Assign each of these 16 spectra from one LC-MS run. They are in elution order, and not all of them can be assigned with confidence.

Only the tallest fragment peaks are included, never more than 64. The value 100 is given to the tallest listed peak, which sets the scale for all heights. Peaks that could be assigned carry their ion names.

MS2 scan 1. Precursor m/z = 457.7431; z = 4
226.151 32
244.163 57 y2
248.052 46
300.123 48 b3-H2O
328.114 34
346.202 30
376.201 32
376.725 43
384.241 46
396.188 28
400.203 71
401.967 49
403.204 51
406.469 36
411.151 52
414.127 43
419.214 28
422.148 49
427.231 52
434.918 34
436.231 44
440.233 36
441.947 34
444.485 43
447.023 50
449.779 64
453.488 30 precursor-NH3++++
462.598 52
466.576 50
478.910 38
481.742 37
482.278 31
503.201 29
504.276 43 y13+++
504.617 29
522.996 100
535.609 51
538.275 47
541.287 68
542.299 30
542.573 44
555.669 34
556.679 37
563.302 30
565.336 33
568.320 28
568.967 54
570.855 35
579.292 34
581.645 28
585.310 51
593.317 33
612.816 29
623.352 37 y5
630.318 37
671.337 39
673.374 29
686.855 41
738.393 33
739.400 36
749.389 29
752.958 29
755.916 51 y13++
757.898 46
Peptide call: STESEKSAKEKELHPK (60%)

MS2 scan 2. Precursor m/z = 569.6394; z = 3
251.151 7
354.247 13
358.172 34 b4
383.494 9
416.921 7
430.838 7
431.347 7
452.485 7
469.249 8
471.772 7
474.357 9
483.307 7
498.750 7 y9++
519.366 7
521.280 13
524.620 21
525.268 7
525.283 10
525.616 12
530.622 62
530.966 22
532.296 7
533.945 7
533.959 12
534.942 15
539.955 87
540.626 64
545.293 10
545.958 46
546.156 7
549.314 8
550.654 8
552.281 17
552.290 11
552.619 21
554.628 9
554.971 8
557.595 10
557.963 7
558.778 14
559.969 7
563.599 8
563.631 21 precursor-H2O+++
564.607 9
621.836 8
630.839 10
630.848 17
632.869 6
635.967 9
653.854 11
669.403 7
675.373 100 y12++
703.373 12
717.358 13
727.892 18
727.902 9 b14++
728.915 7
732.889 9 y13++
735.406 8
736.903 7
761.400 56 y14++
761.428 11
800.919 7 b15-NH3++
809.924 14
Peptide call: GKGDPKKPRGKMSSYA (90%)
Mods: none
Theoretical neutral mass: 1705.8934 Da
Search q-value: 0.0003
Residues the ladder does not order: G1-K2, P5-K7, P8-S14, Y15-A16

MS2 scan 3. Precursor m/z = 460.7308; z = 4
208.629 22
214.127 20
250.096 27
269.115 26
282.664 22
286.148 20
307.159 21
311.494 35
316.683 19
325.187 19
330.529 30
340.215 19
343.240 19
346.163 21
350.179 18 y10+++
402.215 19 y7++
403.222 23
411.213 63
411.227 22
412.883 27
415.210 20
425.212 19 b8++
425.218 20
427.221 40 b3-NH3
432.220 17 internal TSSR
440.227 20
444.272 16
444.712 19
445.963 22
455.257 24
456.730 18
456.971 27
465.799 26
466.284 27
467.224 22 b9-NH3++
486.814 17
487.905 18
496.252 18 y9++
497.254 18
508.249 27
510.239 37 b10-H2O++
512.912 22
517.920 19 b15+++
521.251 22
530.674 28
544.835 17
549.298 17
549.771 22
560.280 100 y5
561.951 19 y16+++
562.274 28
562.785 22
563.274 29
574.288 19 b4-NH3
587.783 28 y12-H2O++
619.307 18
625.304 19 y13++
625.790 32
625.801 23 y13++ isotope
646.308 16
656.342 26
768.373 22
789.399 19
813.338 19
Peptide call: RRMFGGSGTSSRPSSNR (90%)
Mods: none
Theoretical neutral mass: 1838.8918 Da
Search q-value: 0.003
Residues the ladder does not order: R2-F4, G5-S7, T9-S10, S11-R12, P13-S15, N16-R17

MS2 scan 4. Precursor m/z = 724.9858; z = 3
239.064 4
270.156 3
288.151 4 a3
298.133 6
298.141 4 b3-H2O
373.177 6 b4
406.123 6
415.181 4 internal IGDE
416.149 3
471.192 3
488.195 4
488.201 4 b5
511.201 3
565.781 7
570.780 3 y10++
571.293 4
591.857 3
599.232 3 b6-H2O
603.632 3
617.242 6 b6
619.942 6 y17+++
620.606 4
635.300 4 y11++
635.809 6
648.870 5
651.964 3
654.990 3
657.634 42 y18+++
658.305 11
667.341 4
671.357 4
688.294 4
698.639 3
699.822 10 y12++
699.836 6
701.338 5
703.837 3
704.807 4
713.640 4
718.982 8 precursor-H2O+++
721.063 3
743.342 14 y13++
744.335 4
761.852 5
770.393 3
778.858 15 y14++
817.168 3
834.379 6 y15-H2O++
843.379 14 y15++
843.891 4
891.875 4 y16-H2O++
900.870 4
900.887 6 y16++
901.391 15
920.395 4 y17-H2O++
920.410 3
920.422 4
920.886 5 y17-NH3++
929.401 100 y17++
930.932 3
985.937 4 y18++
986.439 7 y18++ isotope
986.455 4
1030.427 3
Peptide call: DSIGDEASEEMSSSSSSRRR (90%)
Mods: none
Theoretical neutral mass: 2171.9349 Da
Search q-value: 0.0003
Residues the ladder does not order: D1-S2, M11-R20

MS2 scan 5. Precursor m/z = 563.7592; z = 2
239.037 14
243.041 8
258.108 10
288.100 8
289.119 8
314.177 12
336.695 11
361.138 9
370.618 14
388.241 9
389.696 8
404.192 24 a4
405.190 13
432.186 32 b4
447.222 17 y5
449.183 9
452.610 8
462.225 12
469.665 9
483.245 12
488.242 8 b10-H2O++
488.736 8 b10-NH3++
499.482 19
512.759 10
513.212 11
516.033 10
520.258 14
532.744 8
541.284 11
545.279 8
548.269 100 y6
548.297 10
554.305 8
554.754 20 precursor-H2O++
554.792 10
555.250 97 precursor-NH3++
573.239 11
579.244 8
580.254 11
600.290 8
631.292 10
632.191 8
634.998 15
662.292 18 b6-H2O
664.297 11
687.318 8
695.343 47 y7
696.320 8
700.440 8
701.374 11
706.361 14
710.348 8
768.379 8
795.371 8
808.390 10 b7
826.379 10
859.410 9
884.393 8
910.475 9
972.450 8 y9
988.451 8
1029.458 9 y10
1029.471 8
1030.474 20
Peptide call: PGNYFTKGGAD (99%)
Mods: none
Theoretical neutral mass: 1125.5091 Da
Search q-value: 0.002
Residues the ladder does not order: N3-Y4, G8-D11

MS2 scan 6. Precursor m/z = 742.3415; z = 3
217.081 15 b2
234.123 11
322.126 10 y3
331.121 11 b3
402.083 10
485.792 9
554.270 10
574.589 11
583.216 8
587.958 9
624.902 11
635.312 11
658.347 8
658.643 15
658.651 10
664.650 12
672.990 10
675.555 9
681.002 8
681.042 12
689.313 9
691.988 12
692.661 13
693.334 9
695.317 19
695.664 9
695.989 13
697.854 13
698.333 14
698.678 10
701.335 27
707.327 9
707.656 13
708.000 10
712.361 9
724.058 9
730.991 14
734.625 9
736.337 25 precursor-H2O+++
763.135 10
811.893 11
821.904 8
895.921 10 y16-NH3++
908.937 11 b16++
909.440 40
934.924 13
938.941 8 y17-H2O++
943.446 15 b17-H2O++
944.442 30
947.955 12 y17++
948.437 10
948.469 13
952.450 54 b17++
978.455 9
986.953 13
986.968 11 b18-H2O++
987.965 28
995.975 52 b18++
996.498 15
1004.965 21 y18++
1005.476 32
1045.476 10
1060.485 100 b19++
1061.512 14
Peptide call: SENSWSNFKSKHPSSISSES (90%)
Mods: none
Theoretical neutral mass: 2224.0033 Da
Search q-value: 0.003
Residues the ladder does not order: S1-E2, S4-I16

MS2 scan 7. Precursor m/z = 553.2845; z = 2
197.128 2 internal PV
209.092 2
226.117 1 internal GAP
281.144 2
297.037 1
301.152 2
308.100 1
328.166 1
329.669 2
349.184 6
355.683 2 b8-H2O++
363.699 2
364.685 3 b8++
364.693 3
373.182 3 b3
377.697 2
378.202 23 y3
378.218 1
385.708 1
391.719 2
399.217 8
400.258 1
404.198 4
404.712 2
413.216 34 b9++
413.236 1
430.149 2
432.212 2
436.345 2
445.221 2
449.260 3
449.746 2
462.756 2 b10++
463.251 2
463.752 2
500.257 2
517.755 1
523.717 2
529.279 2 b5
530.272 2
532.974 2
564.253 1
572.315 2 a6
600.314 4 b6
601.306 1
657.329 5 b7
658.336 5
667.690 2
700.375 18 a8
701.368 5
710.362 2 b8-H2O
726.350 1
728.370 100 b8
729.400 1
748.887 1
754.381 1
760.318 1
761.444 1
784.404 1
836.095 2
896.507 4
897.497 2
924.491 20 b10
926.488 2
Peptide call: SERVGAGAPVY (99%)
Mods: none
Theoretical neutral mass: 1104.5564 Da
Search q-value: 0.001
Residues the ladder does not order: S1-R3, V4-G5

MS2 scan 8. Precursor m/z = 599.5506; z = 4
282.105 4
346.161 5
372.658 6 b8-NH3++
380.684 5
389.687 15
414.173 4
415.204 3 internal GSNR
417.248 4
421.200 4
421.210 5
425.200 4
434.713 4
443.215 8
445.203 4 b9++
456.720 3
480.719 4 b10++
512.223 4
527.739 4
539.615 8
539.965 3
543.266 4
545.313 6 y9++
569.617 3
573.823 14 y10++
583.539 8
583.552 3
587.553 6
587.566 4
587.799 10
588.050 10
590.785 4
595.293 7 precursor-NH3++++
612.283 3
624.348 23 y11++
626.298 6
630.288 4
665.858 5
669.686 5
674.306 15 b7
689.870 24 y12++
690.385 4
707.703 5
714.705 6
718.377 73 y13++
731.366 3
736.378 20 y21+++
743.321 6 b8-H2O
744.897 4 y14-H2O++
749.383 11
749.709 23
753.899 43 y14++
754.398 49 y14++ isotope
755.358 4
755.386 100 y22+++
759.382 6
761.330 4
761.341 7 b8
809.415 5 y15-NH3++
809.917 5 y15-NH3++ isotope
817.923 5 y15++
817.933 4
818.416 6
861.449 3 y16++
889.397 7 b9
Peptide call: MGSNRGASQAGMTGYGRPRQIIS (90%)
Mods: none
Theoretical neutral mass: 2394.1645 Da
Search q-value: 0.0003
Residues the ladder does not order: S3-A7, Y15-S23

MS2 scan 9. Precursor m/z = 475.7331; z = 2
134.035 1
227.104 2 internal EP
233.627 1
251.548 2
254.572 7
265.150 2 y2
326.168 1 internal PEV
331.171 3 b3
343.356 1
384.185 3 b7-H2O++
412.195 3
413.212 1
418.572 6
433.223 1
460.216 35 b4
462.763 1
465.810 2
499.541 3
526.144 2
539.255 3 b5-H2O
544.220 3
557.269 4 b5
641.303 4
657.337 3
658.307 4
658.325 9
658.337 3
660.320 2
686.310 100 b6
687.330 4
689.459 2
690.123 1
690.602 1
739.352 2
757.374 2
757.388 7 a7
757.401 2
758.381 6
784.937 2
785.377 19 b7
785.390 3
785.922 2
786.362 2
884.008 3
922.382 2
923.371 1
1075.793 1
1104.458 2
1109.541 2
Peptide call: RSSEPEVF (98%)
Mods: none
Theoretical neutral mass: 949.4505 Da
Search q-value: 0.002
Residues the ladder does not order: R1-S3

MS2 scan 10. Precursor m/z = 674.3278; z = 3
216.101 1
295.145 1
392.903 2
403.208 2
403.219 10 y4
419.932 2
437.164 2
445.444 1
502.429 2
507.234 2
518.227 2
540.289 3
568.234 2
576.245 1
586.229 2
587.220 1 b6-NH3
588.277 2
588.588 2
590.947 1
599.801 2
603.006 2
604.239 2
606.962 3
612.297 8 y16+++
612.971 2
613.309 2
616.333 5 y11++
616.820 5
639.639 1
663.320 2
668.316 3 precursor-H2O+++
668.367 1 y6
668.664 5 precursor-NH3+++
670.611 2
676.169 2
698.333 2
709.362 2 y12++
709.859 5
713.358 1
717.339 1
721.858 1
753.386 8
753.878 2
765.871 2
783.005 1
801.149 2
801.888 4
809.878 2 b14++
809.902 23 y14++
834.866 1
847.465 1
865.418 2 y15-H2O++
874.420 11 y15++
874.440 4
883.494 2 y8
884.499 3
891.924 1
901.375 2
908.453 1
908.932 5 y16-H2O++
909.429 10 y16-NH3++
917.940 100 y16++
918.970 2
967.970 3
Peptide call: SVSENSWSNFKSKHPSSI (90%)
Mods: none
Theoretical neutral mass: 2019.9650 Da
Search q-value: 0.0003
Residues the ladder does not order: S1-V2, N5-S6, S8-F10, K11-S12, K13-H14, P15-I18

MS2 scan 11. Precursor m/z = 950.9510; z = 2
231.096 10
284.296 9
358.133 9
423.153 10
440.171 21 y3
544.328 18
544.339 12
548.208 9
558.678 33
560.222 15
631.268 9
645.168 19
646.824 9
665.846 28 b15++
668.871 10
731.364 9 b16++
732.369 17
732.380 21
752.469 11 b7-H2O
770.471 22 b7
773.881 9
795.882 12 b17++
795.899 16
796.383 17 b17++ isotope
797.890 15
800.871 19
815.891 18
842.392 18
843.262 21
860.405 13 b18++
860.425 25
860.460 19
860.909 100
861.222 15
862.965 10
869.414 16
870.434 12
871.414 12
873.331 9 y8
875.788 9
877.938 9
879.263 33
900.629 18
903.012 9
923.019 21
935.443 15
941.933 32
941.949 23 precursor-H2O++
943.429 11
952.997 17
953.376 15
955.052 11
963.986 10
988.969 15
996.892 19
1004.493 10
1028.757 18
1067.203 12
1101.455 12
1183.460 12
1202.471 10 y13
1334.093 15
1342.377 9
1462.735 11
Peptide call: MGIKIRAGGSGSGSAMEEY (90%)
Mods: none
Theoretical neutral mass: 1899.8819 Da
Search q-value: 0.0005
Residues the ladder does not order: M1-R6, G8-G11, S12-A15

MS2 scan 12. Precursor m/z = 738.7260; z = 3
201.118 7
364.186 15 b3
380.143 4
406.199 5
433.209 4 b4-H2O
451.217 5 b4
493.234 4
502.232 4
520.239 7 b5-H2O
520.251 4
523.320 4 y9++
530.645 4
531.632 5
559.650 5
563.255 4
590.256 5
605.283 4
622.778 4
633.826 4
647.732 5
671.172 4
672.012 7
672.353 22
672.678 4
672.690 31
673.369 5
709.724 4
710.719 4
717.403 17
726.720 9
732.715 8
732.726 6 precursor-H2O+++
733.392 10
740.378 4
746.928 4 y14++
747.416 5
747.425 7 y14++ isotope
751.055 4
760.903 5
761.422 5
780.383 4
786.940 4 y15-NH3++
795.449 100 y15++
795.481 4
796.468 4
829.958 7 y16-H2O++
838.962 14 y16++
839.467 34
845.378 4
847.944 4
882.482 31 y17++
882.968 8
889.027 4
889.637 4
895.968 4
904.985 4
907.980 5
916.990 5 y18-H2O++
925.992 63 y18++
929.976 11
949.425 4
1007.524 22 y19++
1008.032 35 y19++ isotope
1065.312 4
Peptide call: SLYSSSPGGAYVTRSSAVRLR (90%)
Mods: none
Theoretical neutral mass: 2213.1553 Da
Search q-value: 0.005
Residues the ladder does not order: S1-L2, G8-V12, T13-R21

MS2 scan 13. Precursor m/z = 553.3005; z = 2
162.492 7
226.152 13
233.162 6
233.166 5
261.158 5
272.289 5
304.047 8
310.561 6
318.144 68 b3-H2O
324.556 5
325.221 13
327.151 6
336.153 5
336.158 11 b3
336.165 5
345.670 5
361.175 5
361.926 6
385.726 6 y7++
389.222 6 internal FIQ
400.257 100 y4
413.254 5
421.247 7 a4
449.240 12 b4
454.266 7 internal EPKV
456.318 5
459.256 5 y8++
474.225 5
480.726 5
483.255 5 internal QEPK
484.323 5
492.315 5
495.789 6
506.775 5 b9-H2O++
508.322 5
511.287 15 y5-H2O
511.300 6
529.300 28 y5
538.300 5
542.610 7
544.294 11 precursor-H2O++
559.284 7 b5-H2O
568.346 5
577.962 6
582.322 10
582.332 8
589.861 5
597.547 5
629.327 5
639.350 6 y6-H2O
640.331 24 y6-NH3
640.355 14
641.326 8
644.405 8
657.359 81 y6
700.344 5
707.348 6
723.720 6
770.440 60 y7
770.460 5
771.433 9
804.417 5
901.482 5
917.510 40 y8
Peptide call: STFIQEPKVG (99%)
Mods: none
Theoretical neutral mass: 1104.5815 Da
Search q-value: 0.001
Residues the ladder does not order: S1-T2, P7-G10

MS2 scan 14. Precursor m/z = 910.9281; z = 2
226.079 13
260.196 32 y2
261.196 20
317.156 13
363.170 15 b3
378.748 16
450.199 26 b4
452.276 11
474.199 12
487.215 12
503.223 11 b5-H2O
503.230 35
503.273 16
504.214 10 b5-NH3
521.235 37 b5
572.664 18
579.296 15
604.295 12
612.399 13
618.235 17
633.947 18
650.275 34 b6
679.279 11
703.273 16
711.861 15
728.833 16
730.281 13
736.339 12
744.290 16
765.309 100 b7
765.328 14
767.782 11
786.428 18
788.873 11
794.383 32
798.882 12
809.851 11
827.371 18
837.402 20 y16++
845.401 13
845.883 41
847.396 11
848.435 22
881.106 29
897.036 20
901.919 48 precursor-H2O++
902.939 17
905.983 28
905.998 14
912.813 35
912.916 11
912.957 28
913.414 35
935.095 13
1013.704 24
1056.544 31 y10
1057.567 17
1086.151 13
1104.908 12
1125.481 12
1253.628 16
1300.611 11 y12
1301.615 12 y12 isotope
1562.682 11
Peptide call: FSQSAEDPSSSHMGIKI (90%)
Mods: none
Theoretical neutral mass: 1819.8411 Da
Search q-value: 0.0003
Residues the ladder does not order: S2-Q3, P8-I15, K16-I17

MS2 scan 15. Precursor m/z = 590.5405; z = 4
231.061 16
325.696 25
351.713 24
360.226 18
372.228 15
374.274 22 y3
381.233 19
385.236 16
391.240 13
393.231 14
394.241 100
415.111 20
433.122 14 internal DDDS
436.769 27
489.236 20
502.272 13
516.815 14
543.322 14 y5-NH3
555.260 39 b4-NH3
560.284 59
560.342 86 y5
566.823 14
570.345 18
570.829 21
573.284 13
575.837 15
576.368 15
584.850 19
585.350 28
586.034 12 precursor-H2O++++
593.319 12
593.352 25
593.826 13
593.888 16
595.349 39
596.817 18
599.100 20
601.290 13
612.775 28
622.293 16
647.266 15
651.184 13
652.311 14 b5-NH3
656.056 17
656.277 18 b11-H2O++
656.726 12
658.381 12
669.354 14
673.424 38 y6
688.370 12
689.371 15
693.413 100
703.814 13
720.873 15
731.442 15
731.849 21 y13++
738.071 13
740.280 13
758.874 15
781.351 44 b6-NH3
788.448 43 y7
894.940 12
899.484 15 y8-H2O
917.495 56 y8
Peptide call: QEKWPEVDDDSIEDLGEVKK (90%)
Mods: none
Theoretical neutral mass: 2358.1227 Da
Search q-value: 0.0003
Residues the ladder does not order: Q1-V7, D8-I12, G16-E17, V18-K20

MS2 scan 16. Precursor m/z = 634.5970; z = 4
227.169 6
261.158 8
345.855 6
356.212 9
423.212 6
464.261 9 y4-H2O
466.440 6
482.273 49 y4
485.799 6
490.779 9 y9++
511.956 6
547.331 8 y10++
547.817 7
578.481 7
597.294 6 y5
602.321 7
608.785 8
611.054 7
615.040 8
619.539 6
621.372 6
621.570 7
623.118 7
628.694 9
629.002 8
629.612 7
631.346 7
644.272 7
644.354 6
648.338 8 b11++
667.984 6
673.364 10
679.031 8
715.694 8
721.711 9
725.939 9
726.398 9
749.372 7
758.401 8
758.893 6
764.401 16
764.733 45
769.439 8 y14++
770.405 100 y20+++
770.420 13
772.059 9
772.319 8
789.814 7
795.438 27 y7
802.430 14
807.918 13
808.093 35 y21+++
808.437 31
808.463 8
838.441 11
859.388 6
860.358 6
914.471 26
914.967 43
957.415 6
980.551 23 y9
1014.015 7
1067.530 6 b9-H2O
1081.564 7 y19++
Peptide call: IIFEEHTQSPIFLGKVVDPTHK (90%)
Mods: none
Theoretical neutral mass: 2534.3533 Da
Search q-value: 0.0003
Residues the ladder does not order: E4-Q8, S9-I11, G14-K15, P19-K22

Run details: The specimen is from Mus musculus. Recorded for this sample: material: muscle; extract: endogenous peptide extract. There was no protease digestion in this experiment. Instrument of acquisition: timsTOF HT.